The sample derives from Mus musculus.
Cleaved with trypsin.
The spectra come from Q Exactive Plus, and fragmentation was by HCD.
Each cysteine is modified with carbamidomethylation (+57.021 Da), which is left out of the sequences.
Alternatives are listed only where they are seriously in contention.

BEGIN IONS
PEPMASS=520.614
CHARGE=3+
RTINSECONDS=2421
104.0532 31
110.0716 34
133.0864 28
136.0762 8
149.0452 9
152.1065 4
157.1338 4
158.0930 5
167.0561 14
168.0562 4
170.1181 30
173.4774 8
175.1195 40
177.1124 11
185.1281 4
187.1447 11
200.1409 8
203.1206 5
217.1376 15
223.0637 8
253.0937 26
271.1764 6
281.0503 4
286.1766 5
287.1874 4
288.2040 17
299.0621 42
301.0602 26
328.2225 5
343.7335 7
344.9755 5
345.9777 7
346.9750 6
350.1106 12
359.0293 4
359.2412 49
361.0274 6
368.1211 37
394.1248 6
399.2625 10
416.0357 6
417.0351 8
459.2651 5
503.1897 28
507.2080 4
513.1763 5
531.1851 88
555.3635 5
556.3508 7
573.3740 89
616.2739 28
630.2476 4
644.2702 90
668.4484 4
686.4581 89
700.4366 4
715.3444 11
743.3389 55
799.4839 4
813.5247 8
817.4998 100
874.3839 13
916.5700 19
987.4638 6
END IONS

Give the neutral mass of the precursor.
In daltons, 1558.820, from (m/z − 1.00728) × 3.

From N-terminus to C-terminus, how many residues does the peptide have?
12 residues.

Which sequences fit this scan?
#1 HDDYLVMLK[+86.0368]AIR | 90%

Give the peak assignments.
104.0532 → imm M
110.0716 → imm H
136.0762 → imm Y
157.1338 → int. AI-CO
158.0930 → y(1)-NH3
175.1195 → y(1)
185.1281 → int. AI
253.0937 → b(2)
271.1764 → y(2)-NH3
286.1766 → int. K[+86.0368]A
287.1874 → y(4)^2
288.2040 → y(2)
328.2225 → int. LK[+86.0368]
343.7335 → y(5)^2
350.1106 → b(3)-H2O
359.2412 → y(3)
368.1211 → b(3)
394.1248 → int. DDY
399.2625 → int. LK[+86.0368]A
459.2651 → int. MLK[+86.0368]
503.1897 → a(4)
507.2080 → int. DDYL
513.1763 → b(4)-H2O
531.1851 → b(4)
555.3635 → y(4)-H2O
556.3508 → y(4)-NH3
573.3740 → y(4)
616.2739 → a(5)
644.2702 → b(5)
686.4581 → y(5)
715.3444 → a(6)
743.3389 → b(6)
817.4998 → y(6)
874.3839 → b(7)
916.5700 → y(7)
987.4638 → b(8)

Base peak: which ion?
m/z 817.4998 is y(6): the last 6 residues (MLKAIR), charge 1+.